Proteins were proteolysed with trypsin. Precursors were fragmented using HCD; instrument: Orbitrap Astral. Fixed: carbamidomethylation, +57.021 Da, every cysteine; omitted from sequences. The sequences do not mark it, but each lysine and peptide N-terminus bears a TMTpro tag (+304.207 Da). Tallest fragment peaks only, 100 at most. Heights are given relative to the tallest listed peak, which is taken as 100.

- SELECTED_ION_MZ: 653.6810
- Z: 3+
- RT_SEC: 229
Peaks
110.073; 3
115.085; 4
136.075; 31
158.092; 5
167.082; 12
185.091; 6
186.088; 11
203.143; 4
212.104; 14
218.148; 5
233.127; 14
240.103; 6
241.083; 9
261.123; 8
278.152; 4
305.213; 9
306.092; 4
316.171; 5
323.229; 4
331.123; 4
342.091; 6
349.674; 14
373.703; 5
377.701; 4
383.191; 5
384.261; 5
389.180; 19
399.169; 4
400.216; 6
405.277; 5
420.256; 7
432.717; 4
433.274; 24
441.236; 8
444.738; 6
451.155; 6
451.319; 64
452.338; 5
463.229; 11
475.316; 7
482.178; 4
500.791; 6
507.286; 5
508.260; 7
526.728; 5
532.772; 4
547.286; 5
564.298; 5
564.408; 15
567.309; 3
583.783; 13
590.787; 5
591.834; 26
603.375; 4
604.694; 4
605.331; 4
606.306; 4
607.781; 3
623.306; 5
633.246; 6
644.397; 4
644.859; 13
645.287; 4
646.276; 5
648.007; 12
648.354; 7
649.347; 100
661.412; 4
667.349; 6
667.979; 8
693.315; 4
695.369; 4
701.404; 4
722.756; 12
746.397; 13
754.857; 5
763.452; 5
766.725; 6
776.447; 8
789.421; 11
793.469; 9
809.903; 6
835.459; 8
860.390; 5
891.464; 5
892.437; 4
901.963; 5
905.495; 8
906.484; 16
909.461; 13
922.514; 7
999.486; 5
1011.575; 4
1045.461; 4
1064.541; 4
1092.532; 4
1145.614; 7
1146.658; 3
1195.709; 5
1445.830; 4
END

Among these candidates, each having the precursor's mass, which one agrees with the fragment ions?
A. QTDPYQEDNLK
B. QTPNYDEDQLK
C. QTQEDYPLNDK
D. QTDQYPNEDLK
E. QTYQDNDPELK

Result: A, QTDPYQEDNLK.

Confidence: almost certain, 99%
Matched peaks:
649.35 b3+
451.32 y1+
136.08 immonium Y
433.27 b1+
389.18 internal PYQ
564.41 y2+
909.46 b5+
746.40 b4+
648.01 prec-NH3+++
305.21 tag ion
793.47 y4+
905.50 y5-NH3+
776.45 y4-NH3+
922.51 y5+
633.25 internal PYQED
405.28 a1+
892.44 b5-NH3+
661.41 y3-NH3+